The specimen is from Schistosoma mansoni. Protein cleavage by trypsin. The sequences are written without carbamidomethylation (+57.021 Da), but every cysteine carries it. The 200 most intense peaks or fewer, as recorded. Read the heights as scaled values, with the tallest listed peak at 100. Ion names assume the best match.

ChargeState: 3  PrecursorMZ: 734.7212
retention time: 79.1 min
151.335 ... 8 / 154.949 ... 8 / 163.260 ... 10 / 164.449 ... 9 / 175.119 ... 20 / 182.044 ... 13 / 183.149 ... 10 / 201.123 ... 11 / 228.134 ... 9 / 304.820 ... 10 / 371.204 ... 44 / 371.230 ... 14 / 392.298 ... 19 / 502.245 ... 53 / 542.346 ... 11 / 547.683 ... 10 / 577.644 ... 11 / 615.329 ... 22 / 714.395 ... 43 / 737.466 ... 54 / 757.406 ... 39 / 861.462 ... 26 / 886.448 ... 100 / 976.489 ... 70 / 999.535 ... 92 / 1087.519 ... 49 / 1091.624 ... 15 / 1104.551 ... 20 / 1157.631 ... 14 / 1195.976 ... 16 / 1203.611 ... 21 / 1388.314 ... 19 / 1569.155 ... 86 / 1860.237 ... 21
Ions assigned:
371.204: y3+ +HSK
502.245: y4+ +M
615.329: y5+ +L
714.395: y6+ +V
861.462: y7+ +F
976.489: y8+ +D
1104.551: y9+ +Q
1203.611: y10+ +V
371.230: b3+ +KLE
757.406: b7+
886.448: b8+ +E
999.535: b9+ +I
1087.519: y9-NH3+
201.123: SL internal
228.134: VQ internal
Sequence: KLESLADEIVQDFVLMHSK
Probability correct: 99%
Error: +0.7 ppm
Share of listed intensity explained: 63%
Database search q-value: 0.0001
Protein: Transmembrane protein tmp21-related (A0A3Q0KI75)
Taxon: Schistosoma mansoni
Order taken from the database: K1-E3, S4-D7, H17-K19